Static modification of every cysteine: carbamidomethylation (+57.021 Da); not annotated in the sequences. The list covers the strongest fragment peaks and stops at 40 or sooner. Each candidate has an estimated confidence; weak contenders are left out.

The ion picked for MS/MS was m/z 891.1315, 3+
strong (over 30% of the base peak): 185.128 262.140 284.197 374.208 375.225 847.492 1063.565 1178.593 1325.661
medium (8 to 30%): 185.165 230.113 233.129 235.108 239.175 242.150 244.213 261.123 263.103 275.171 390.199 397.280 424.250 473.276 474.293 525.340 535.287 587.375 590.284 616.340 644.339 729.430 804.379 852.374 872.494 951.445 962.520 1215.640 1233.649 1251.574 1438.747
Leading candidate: LAVLQGFSSTTQIFDTDPYLVIDK (confidence 99%)
Modifications: none
Monoisotopic mass: 2670.3792 Da
Matched intensity: 80%
Bond coverage: 15 of 23
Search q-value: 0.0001
Source protein: PIWI, putative (EHI_125650, C4LVV2)
Observed mass: 2670.373 Da
Stretches of unproven order: L1-A2, G6-F7, S8-Q12, P18-Y19, D23-K24
Annotated peaks:
185.13,b2
230.11,internal TQ
233.13,internal PY-CO
235.11,internal FS
242.15,internal LQ
261.12,internal PY
262.14,y2
263.10,internal FD
284.20,b3
374.21,internal PYL
375.23,y3
397.28,b4
424.25,y7^2
473.28,internal PYLV
474.29,y4
525.34,b5
587.38,y5
729.43,b7
847.49,y7
962.52,y8
1063.57,y9
1178.59,y10
1215.64,b12-H2O
1233.65,b12
1325.66,y11
1438.75,y12

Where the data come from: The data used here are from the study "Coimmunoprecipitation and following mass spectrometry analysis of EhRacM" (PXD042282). The specimen is from Entamoeba histolytica HM-1:IMSS. Sample details: strain: HM-1:IMSS; material: trophozoites; genotype: empty vector (pEhEx-HA mock); treatment: DSP crosslinking; medium: BIS medium; extract: anti-HA co-immunoprecipitation eluate. The protease used was trypsin. Instrument used: Orbitrap Fusion Lumos.